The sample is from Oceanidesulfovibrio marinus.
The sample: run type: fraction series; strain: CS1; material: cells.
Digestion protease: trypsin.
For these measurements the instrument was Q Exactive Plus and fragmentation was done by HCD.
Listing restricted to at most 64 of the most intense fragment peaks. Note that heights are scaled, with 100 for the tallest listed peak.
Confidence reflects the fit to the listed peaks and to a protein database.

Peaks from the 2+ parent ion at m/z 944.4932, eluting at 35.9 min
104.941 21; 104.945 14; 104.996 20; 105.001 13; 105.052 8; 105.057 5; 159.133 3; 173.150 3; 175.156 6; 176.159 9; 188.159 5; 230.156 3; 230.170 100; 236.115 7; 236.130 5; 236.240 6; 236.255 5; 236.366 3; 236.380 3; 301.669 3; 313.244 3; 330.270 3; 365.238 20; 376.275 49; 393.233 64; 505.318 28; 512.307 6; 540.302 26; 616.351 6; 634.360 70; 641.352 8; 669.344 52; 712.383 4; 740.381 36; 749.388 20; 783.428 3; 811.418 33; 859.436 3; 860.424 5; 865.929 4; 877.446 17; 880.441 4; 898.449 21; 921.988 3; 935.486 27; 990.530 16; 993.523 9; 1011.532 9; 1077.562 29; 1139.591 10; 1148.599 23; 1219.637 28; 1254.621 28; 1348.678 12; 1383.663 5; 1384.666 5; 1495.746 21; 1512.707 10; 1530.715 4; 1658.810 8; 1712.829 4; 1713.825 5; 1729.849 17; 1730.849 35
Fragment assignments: 376.275 y1; 505.318 y2; 634.360 y3; 749.388 y4; 877.446 y5; 990.530 y6; 1077.562 y7; 1148.599 y8; 1219.637 y9; 1348.678 y10; 1495.746 y11; 393.233 b1; 540.302 b2; 669.344 b3; 740.381 b4; 811.418 b5; 898.449 b6; 1011.532 b7; 1139.591 b8; 1254.621 b9; 1383.663 b10; 1512.707 b11; 616.351 y3-H2O; 859.436 y5-H2O; 860.424 y5-NH3; 880.441 b6-H2O; 993.523 b7-H2O; 365.238 a1; 512.307 a2; 641.352 a3; 712.383 a4; 783.428 a5; 935.486 prec-H2O++; 230.170 tag ion; 1384.666 b10 13C
Best candidate: (+229.16)-YFEAASLQDEEK(+229.16) (99%)
Modifications: a TMT 6/10/11-plex tag on the N-terminus and a TMT 6/10/11-plex tag on K12
Intensity explained: 78%
Bond coverage: 11 of 11